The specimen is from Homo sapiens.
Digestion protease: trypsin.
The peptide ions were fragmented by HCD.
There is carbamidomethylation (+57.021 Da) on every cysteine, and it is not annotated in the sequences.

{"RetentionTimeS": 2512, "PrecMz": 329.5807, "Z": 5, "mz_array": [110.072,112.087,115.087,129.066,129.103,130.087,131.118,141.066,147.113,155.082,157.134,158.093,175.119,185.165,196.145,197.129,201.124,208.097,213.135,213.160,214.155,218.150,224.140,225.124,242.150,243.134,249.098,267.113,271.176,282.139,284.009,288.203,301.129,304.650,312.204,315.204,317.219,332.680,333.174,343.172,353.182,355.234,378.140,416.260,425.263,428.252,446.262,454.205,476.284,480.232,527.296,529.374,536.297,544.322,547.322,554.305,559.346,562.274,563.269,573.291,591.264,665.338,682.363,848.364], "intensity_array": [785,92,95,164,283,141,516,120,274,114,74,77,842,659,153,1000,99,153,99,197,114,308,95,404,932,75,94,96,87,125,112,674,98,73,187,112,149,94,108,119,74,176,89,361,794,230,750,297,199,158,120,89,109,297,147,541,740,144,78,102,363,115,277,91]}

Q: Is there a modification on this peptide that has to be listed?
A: Negative.

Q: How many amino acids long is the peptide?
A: 13 residues.

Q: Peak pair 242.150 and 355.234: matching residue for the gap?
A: They sit 113.084 apart, and that matches leucine or isoleucine (L/I) (residue mass 113.084).

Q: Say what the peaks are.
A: 175.119 y1, 288.203 y2, 425.263 y3, 213.135 y3^2+, 554.305 y4, 682.363 y5, 242.150 b2, 355.234 b3, 158.093 y1-NH3, 271.176 y2-NH3, 536.297 y4-H2O, 665.338 y5-NH3, 332.680 y5-H2O^2+, 333.174 y5-NH3^2+, 224.140 b2-H2O, 225.124 b2-NH3, 214.155 a2, 343.172 internal-ADR, 480.232 internal-ADRH, 110.072 Imm-H, 112.087 Imm-R-NH3

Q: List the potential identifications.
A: LQLQADRHQEHIR - high